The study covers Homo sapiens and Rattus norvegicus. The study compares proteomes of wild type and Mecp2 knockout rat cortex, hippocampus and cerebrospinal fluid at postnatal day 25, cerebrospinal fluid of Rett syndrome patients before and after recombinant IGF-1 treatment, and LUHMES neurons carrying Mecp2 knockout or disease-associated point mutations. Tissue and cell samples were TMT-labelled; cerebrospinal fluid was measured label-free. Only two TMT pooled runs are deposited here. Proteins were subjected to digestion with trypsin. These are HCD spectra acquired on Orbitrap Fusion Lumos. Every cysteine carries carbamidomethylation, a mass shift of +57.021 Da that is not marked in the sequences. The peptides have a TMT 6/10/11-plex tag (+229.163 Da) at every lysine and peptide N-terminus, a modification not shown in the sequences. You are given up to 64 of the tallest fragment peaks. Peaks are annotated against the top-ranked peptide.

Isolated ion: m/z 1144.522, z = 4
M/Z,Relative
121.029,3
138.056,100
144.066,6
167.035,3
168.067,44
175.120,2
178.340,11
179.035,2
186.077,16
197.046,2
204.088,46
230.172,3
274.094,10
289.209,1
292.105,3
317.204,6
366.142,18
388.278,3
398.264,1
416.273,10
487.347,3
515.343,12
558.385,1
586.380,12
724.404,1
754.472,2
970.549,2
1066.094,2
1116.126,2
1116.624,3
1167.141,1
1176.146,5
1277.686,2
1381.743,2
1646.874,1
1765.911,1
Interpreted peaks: 175.120: y1, 724.404: y6, 317.204: b1, 416.273: b2, 515.343: b3, 586.380: b4, 754.472: b6, 970.549: b8, 398.264: b2-H2O, 289.209: a1, 388.278: a2, 487.347: a3, 558.385: a4, 138.056: ox HexNAc fragment, 144.066: ox HexNAc fragment, 168.067: ox HexNAc-2H2O, 186.077: ox HexNAc-H2O, 204.088: ox HexNAc, 366.142: ox HexHexNAc, 1176.146: Y1^2+, 1277.686: Y2^2+, 230.172: tag ion
Proposed peptide: SVVAPATDGGLNLTSTFLR plus an N-glycan near 2426 Da; its composition is open, taking the precursor as the M+1 isotope peak
P(correct): 90%